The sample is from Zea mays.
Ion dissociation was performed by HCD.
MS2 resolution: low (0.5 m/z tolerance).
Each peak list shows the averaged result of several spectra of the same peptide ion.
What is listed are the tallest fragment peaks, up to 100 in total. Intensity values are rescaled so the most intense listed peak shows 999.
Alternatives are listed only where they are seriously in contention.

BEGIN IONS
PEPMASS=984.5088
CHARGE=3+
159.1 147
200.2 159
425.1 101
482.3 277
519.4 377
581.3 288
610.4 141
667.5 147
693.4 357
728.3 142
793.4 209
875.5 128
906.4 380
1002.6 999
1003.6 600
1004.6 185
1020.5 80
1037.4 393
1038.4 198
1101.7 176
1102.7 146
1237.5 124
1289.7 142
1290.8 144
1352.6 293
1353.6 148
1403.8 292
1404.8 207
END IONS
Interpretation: HC[Carbamidomethyl]PNALVNMISN[Deamidated]PVNSTVPIAAEVFKK
Match probability: 0.60
Alternatives: HC[Carbamidomethyl]PNALVNMISNPVN[Deamidated]STVPIAAEVFKK (prob. 0.25)
These differ only in where the modification sits.
Fragment ions, taking the likeliest candidate:
b9²⁺: 519.4
b11-H2O²⁺: 610.4
b6: 693.4
b16²⁺: 875.5
b8: 906.4
y9: 1002.6
y9 iso1: 1003.6
b9-NH3: 1020.5
b9: 1037.4
b9 iso1: 1038.4
y10: 1101.7
y10 iso1: 1102.7
b11: 1237.5
y12: 1289.7
y12 iso1: 1290.8
b12: 1352.6
b12 iso1: 1353.6
y13: 1403.8
y13 iso1: 1404.8